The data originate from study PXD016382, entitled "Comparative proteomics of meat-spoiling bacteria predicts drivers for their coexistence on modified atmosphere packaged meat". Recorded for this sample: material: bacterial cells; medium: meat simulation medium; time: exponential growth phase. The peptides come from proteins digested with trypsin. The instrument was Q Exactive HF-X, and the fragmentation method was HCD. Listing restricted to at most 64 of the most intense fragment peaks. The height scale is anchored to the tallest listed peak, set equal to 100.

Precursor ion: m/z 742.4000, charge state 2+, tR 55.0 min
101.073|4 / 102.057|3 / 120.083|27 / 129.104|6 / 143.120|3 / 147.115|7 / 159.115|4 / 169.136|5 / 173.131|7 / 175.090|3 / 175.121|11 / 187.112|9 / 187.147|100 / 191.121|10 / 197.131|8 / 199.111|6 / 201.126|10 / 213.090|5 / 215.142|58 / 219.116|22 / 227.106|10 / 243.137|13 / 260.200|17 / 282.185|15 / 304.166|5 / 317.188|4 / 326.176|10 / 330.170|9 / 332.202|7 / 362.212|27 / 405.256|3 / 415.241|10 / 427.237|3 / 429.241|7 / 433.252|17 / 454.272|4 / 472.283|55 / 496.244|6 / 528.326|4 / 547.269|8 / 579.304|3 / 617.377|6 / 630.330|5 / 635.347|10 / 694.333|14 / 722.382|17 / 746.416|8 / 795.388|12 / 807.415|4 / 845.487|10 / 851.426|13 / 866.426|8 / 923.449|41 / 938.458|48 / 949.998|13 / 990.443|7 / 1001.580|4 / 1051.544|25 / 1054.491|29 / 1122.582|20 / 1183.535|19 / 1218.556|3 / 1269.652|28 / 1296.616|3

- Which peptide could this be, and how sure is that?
  #1 TIFALSESYPDLK (prob. 99%)

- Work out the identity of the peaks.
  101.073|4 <unassigned> / 102.057|3 <E immonium> / 120.083|27 <F immonium> / 129.104|6 <y(1)-H2O> / 143.120|3 <unassigned> / 147.115|7 <y(1)> / 159.115|4 <unassigned> / 169.136|5 <unassigned> / 173.131|7 <internal LS-CO> / 175.090|3 <unassigned> / 175.121|11 <unassigned> / 187.112|9 <unassigned> / 187.147|100 <a(2)> / 191.121|10 <internal FA-CO> / 197.131|8 <b(2)-H2O> / 199.111|6 <unassigned> / 201.126|10 <internal LS> / 213.090|5 <internal PD> / 215.142|58 <b(2)> / 219.116|22 <internal FA> / 227.106|10 <unassigned> / 243.137|13 <unassigned> / 260.200|17 <y(2)> / 282.185|15 <unassigned> / 304.166|5 <unassigned> / 317.188|4 <unassigned> / 326.176|10 <internal PDL> / 330.170|9 <internal LSE> / 332.202|7 <internal IFA> / 362.212|27 <b(3)> / 405.256|3 <a(4)> / 415.241|10 <b(4)-H2O> / 427.237|3 <unassigned> / 429.241|7 <unassigned> / 433.252|17 <b(4)> / 454.272|4 <y(4)-H2O> / 472.283|55 <y(4)> / 496.244|6 <unassigned> / 528.326|4 <b(5)-H2O> / 547.269|8 <unassigned> / 579.304|3 <unassigned> / 617.377|6 <unassigned> / 630.330|5 <unassigned> / 635.347|10 <y(5)> / 694.333|14 <unassigned> / 722.382|17 <y(6)> / 746.416|8 <unassigned> / 795.388|12 <unassigned> / 807.415|4 <unassigned> / 845.487|10 <unassigned> / 851.426|13 <y(7)> / 866.426|8 <unassigned> / 923.449|41 <unassigned> / 938.458|48 <y(8)> / 949.998|13 <unassigned> / 990.443|7 <unassigned> / 1001.580|4 <unassigned> / 1051.544|25 <y(9)> / 1054.491|29 <unassigned> / 1122.582|20 <y(10)> / 1183.535|19 <unassigned> / 1218.556|3 <unassigned> / 1269.652|28 <y(11)> / 1296.616|3 <unassigned>
Likely co-fragmented peptide: VSIEMGATFGWER, 2+, precursor 741.87. Ions: y(1) 175.121, b(2) 187.112, y(2) 304.166, b(4) 429.241, y(4) 547.269, y(6) 795.388, y(7) 866.426, y(8) 923.449, y(9) 1054.491, y(10) 1183.535, y(11) 1296.616